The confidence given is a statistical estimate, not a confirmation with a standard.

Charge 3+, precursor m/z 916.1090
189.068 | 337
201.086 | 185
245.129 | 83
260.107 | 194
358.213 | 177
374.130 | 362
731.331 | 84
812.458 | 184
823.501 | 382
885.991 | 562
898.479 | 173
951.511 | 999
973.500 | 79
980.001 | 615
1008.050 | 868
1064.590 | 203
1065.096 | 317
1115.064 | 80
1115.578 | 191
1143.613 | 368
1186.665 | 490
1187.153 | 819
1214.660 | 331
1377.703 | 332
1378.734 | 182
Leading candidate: GMAEEGNVYTGFLYAGLMIDKAGNPK (prob. 90%)
Modifications: none
Monoisotopic mass: 2745.3142 Da
Error: -3.3 ppm
From protein: Phosphoribosylamine--glycine ligase (purD, Q88DK2)
Species: Pseudomonas putida
Order taken from the database: G1-M2, G6-V8, T10-L13, G16-L17, M18-G23, N24-K26
Ions assigned: 358.213: y3, 973.500: y9, 1143.613: y11, 1214.660: y12, 1377.703: y13, 898.479: y17(2+), 980.001: y18(2+), 1115.064: y21(2+), 189.068: b2, 260.107: b3

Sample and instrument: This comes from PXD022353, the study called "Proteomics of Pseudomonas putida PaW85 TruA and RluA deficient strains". Source species: Pseudomonas putida KT2440. The proteins had been digested by trypsin. The mass spectrometer used for acquisition was LTQ Orbitrap XL.